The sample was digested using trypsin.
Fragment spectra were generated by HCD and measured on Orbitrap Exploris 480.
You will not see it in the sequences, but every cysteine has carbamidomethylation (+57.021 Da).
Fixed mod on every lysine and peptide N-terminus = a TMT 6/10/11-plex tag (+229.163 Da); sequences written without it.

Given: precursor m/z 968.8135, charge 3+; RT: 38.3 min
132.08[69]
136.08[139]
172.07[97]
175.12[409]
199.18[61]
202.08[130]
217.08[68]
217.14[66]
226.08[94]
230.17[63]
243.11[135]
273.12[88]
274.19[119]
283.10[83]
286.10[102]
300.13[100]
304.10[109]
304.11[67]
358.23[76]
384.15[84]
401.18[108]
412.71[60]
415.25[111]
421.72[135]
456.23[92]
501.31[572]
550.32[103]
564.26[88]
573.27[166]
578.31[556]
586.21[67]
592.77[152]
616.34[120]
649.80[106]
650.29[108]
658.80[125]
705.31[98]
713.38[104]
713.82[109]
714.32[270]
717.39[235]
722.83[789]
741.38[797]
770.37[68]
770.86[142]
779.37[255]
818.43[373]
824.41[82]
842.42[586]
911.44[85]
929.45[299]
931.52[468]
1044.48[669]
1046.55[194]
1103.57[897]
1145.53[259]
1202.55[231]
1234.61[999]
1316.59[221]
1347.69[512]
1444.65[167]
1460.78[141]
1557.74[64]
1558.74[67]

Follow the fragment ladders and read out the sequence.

Given a precursor m/z of 968.8135 and a charge of 3+, the neutral mass equals 2903.419 Da.

y series (read from the C-terminus; start 19.018, water plus a proton):
y1 175.12: +156.10 = R
y2 274.19: +99.07 = V
y4 501.31: +227.12 = a gap, perhaps A + R, or L/I + N, or Q + V
y5 616.34: +115.03 = D
y6 717.39: +101.05 = T
y7 818.43: +101.04 = T
y8 931.52: +113.09 = L/I
y9 1046.55: +115.03 = D
y10 1103.57: +57.02 = G
y11 1234.61: +131.04 = M
y12 1347.69: +113.08 = L/I
y13 1460.78: +113.09 = L/I
Spacing between the final y ion and MH+: 1443.65 = an unassigned stretch

With a proton (1.007) as the starting point, the b ladder from the N-terminus reads:
b? 358.23: +357.22 = a gap, perhaps Q, or A + G, after taking off the terminal +229.16
b? 415.25: +57.02 = G
b? 578.31: +163.06 = Y
b? 741.38: +163.07 = Y
b? 842.42: +101.04 = T
b? 929.45: +87.03 = S
b? 1044.48: +115.03 = D
b? 1145.53: +101.05 = T
b? 1202.55: +57.02 = G
b? 1316.59: +114.04 = N
b? 1444.65: +128.06 = Q
b? 1557.74: +113.09 = L/I

Partial sequence: <gap 357.22>GYYTSDTGNQLLMGDLTTD<gap 227.12>VR. L is written for L/I.

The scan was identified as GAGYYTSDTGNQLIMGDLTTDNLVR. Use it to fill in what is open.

The gap of 357.22 is (tmt)-GA, calculated 357.222.
The gap of 227.12 is NL, calculated 227.127.
Total: 2903.417 Da calculated, 2903.419 Da from the precursor.

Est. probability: 99%
Explained peaks: Imm-Y = 136.08 | int GN = 172.07 | y1 = 175.12 | int DT = 217.08 | tag ion = 230.17 | int NQ = 243.11 | int TGN = 273.12 | y2 = 274.19 | int TSD-H2O = 286.10 | int GNQ = 300.13 | int MGD = 304.10 | int TSD = 304.11 | b2 = 358.23 | int TGNQ = 401.18 | b3 = 415.25 | y4 = 501.31 | a4 = 550.32 | b4 = 578.31 | y5 = 616.34 | a5 = 713.38 | y6 = 717.39 | b5 = 741.38 | y7 = 818.43 | b6-H2O = 824.41 | b6 = 842.42 | b7-H2O = 911.44 | b7 = 929.45 | y8 = 931.52 | b8 = 1044.48 | y9 = 1046.55 | y10 = 1103.57 | b9 = 1145.53 | b10 = 1202.55 | y11 = 1234.61 | b11 = 1316.59 | y12 = 1347.69 | b12 = 1444.65 | y13 = 1460.78 | b13 = 1557.74 | b13 13C = 1558.74